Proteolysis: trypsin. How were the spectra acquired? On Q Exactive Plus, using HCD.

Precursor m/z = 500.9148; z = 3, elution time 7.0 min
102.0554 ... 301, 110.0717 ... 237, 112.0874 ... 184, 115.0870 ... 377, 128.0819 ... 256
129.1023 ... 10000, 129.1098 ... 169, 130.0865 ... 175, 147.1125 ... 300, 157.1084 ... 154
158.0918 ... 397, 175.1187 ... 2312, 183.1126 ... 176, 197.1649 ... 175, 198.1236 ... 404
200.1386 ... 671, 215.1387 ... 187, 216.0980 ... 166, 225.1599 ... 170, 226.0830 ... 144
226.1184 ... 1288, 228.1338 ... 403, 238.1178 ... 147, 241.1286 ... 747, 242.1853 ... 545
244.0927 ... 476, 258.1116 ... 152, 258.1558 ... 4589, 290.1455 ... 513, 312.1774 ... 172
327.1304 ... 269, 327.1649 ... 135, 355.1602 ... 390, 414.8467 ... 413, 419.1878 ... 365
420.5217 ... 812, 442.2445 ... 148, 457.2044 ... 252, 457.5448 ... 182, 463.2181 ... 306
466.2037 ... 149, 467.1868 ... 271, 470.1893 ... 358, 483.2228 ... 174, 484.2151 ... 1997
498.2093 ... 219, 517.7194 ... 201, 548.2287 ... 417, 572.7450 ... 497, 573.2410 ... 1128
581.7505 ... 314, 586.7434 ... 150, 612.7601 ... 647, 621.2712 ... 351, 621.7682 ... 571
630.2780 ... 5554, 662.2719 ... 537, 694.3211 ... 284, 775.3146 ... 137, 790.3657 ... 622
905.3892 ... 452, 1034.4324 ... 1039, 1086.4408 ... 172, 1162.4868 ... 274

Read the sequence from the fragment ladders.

Taking the precursor at m/z 500.9148 with its charge of 3+, we get a neutral mass of 1499.723 Da.

In the y series, reading runs from the C-terminus and begins at water plus a proton (19.018):
y1 175.1187: +156.1009 = R
y2 290.1455: +115.0268 = D
y3 419.1878: +129.0423 = E
y4 548.2287: +129.0409 = E
y5 662.2719: +114.0432 = N
y6 790.3657: +128.0938 = K
y7 905.3892: +115.0235 = D
y8 1034.4324: +129.0432 = E
y9 1162.4868: +128.0544 = Q
MH+ minus the last y ion: 338.24 = an unresolved gap

Reading, N- to C-terminus: <gap 338.24>QEDKNEEDR (unresolved stretches are given as masses).

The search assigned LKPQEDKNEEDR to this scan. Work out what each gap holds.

- LKP: calculated 338.232, observed 338.24
The whole peptide comes to 1499.722 Da, against 1499.723 measured.

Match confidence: secure, 99%
Peak annotations: 102.0554 -> E immonium, 112.0874 -> R-NH3 immonium, 157.1084 -> y1-H2O, 158.0918 -> y1-NH3, 175.1187 -> y1, 225.1599 -> b2-NH3, 242.1853 -> b2, 290.1455 -> y2, 355.1602 -> int PQE, 419.1878 -> y3, 420.5217 -> y10 3+, 463.2181 -> y11 3+, 470.1893 -> int PQED, 517.7194 -> y8 2+, 548.2287 -> y4, 572.7450 -> y9-H2O 2+, 573.2410 -> y9-NH3 2+, 581.7505 -> y9 2+, 621.2712 -> y10-H2O 2+, 621.7682 -> y10-NH3 2+, 630.2780 -> y10 2+, 662.2719 -> y5, 694.3211 -> y11 2+, 790.3657 -> y6, 905.3892 -> y7, 1034.4324 -> y8, 1162.4868 -> y9